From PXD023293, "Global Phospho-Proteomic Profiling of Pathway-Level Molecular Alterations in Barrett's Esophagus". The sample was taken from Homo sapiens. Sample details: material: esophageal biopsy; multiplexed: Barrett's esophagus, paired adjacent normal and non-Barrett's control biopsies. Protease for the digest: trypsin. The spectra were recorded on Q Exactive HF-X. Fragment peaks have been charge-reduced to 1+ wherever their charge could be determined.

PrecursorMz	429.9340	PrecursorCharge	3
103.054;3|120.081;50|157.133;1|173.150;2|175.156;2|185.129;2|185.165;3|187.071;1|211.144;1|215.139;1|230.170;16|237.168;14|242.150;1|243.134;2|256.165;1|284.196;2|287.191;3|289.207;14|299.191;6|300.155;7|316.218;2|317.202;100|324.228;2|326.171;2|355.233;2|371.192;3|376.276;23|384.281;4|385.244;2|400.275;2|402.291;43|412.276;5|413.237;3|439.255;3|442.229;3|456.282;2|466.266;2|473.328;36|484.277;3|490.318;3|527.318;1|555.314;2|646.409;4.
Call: IEGLLAAFPK(+229.16) (75%)
Peak annotations:
120.081 → imm. F
215.139 → a2
230.170 → tag ion
237.168 → y2^2
243.134 → b2
256.165 → int LAA
284.196 → int GLL
300.155 → b3
355.233 → int GLLA
376.276 → y1
385.244 → a4
413.237 → b4
473.328 → y2